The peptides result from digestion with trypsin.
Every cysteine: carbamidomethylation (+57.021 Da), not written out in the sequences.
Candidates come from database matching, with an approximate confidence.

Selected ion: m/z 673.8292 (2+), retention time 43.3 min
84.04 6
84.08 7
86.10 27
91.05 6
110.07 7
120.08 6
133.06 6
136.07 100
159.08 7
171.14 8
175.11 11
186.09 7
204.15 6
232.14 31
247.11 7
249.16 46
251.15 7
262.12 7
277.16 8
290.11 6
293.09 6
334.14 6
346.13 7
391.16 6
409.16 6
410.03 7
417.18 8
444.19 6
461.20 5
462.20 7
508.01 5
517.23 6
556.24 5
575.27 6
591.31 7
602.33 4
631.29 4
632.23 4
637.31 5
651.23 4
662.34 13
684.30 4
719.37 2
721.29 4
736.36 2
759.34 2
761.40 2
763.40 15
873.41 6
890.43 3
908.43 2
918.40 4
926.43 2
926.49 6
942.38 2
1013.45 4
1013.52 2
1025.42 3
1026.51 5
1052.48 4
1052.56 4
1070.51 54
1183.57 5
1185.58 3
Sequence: YIGSYTALMDGR
Confidence: 99%
PTMs: none
Chemical formula: C59H91N15O19S
Calculated monoisotopic mass: 1345.6336 Da
Observed mass: 1345.644 Da
What each peak is:
86.10: imm(L/I)
175.11: y1
232.14: y2
249.16: a2
277.16: b2
417.18: int LMDG
591.31: y5
662.34: y6
763.40: y7
908.43: y8-H2O
926.43: y8
1013.45: y9
1052.48: y10-H2O
1070.51: y10
1183.57: y11